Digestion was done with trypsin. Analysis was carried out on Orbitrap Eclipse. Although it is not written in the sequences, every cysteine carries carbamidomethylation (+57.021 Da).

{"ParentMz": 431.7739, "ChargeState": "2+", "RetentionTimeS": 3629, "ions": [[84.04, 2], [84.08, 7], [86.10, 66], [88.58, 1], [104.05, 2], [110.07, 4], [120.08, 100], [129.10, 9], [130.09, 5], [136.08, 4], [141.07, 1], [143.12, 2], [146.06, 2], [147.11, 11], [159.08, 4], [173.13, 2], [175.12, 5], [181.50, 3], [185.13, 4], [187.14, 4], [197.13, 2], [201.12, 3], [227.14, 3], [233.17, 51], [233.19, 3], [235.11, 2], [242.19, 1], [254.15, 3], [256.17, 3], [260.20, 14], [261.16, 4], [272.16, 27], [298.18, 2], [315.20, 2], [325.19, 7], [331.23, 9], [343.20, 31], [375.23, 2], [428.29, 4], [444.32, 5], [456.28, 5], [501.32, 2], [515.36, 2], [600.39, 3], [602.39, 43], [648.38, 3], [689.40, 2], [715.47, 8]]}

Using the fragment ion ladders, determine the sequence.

Precursor: m/z 431.7739; charge: 2+; neutral mass: 861.533 Da.

y series, reading in from the C-terminus, initial value water plus a proton (19.018):
y1 147.11: +128.09 = K
y2 260.20: +113.09 = L/I
y3 331.23: +71.03 = A
y4 444.32: +113.09 = L/I
y5 515.36: +71.04 = A
y6 602.39: +87.03 = S
y7 715.47: +113.08 = L/I
Remainder from the last y ion to MH+: 147.07 = F

The assignment is FISALAIK, and calculation gives its mass as 861.532 Da. The mass differences alone cannot distinguish L from I.

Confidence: confident, 99%
Assigned peaks:
84.08	imm(K-NH3)
86.10	imm(L/I)
120.08	imm(F)
129.10	y1-H2O+
130.09	y1-NH3+
141.07	int(SA-H2O)
147.11	y1+
159.08	int(SA)
173.13	int(IS-CO)
185.13	int(AL)
201.12	int(IS)
233.17	a2+
242.19	y2-H2O+
254.15	int(ISA-H2O)
256.17	int(ALA)
260.20	y2+
261.16	b2+
272.16	int(ISA)
331.23	y3+
343.20	int(SALA)
444.32	y4+
515.36	y5+
602.39	y6+
715.47	y7+